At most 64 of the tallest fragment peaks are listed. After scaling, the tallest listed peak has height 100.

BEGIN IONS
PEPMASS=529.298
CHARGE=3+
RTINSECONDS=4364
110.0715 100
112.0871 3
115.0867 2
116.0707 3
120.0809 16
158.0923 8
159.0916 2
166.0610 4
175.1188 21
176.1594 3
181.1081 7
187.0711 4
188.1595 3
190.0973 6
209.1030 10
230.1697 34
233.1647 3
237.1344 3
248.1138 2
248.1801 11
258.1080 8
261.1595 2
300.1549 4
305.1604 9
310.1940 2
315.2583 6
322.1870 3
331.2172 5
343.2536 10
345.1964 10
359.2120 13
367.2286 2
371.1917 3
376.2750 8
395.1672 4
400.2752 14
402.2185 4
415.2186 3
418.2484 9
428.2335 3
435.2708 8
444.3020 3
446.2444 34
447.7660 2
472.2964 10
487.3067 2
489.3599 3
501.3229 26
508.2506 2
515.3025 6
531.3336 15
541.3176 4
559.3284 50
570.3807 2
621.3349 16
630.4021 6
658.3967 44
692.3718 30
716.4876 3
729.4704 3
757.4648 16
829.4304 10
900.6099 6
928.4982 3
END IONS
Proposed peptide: (tmt)-DTIVVHAGELFR, probability 99%
Mods: a TMT 6/10/11-plex tag on the N-terminus
Formula: C69[13C]4H117N18[15N]O20
Intensity explained: 76%
Cleavages seen: 10 of 11
Precursor neutral mass: 1584.872 Da
Ion assignments: imm. H (110.0715), imm. R-NH3 (112.0871), imm. F (120.0809), y1-NH3 (158.0923), y1 (175.1188), internal-HA-CO (181.1081), internal-GE (187.0711), internal-HA (209.1030), tag ion (230.1697), internal-LF-CO (233.1647), internal-VH (237.1344), internal-AGE (258.1080), internal-LF (261.1595), internal-GEL (300.1549), y2-NH3 (305.1604), y2 (322.1870), b1 (345.1964), internal-AGEL (371.1917), internal-HAGE (395.1672), y7²⁺ (415.2186), a2 (418.2484), b2-H2O (428.2335), y3 (435.2708), b2 (446.2444), b6²⁺ (447.7660), a3 (531.3336), b3-H2O (541.3176), b3 (559.3284), y5 (621.3349), a4 (630.4021), b4 (658.3967), y6 (692.3718), a5 (729.4704), b5 (757.4648), y7 (829.4304), y8 (928.4982)

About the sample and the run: Sample origin: Equus caballus. Sample conditions: strain: Thoroughbred; material: gluteus medius muscle; mixed groups: 5 RER-susceptible and 5 control horses in one TMT11 multiplex. The sample was digested using trypsin. Spectra from Q Exactive HF.